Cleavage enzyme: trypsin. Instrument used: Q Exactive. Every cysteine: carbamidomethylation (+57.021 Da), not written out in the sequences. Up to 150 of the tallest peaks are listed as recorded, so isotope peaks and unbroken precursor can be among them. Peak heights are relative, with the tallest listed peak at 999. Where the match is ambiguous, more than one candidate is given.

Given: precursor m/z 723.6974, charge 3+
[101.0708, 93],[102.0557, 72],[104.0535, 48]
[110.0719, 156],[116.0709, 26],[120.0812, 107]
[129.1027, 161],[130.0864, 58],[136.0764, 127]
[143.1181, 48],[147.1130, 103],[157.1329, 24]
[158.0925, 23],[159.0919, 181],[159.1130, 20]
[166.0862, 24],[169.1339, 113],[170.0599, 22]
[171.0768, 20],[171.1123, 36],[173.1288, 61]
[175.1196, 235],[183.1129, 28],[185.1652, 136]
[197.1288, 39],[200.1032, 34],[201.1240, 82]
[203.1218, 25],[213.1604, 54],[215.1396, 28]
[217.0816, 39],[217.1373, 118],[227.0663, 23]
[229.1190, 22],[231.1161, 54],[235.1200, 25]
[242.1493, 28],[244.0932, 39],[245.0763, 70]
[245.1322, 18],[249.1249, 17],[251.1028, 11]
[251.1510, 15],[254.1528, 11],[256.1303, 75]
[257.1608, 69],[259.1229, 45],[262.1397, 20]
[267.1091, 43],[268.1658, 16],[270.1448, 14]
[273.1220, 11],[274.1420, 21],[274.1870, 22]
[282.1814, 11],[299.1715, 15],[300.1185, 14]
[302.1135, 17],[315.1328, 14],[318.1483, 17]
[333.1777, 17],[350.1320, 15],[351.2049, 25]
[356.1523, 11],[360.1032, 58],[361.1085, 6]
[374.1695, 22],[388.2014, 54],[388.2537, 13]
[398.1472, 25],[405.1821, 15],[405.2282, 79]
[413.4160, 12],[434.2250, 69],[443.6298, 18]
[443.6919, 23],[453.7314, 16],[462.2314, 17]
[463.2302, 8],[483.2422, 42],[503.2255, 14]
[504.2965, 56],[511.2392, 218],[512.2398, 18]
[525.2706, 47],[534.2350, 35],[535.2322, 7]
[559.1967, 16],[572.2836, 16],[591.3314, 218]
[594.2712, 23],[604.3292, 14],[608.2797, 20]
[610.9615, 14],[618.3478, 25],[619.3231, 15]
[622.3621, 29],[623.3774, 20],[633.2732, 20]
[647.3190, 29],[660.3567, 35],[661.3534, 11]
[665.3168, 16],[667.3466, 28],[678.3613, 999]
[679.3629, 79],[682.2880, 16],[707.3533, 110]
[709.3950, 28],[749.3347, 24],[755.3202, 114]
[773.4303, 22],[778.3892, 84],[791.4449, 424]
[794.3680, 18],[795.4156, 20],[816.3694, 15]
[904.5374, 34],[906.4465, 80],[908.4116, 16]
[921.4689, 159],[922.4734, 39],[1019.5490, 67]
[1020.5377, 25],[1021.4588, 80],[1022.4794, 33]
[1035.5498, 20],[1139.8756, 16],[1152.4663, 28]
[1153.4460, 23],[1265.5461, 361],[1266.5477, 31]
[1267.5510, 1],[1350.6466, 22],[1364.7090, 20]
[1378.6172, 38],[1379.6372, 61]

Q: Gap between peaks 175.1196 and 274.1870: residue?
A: A gap of 99.0674 fits valine (V), residue mass 99.0684.

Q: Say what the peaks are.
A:
  101.0708 Q immonium
  102.0557 E immonium
  104.0535 M immonium
  110.0719 H immonium
  143.1181 VA-CO internal
  158.0925 y1-NH3
  169.1339 PV-CO internal
  171.1123 VA internal
  173.1288 IS-CO internal
  175.1196 y1
  183.1129 IS-H2O internal
  197.1288 PV internal
  200.1032 AQ internal
  201.1240 IS internal
  203.1218 VM-CO internal
  217.0816 DE-CO internal
  217.1373 a2
  227.0663 DE-H2O internal
  229.1190 DL internal
  231.1161 VM internal
  235.1200 HP internal
  244.0932 QD internal
  245.0763 DE internal
  245.1322 b2
  256.1303 SSV-H2O internal
  257.1608 y2-NH3
  267.1091 EH internal
  268.1658 PVA internal
  274.1420 SSV internal
  274.1870 y2
  299.1715 VAQ internal
  318.1483 SVM internal
  360.1032 DED internal
  361.1085 DED internal M+1
  374.1695 b3
  388.2014 y3-NH3
  398.1472 MEH internal
  405.1821 SSVM internal
  405.2282 y3
  453.7314 b8++
  463.2302 EHPV internal
  504.2965 y4
  511.2392 b4
  512.2398 b4 M+1
  591.3314 y5
  608.2797 b5
  633.2732 b11++
  660.3567 y6-H2O
  678.3613 y6
  679.3629 a6
  707.3533 b6
  773.4303 y7-H2O
  778.3892 b7
  791.4449 y7
  904.5374 y8
  906.4465 b8
  1019.5490 y9
  1021.4588 b9
  1265.5461 b11
  1266.5477 b11 M+1
  1267.5510 b11 M+2
  1378.6172 b12

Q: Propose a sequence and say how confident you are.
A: IMEHPVAQDEDLISSVMVR
Conf.: 99%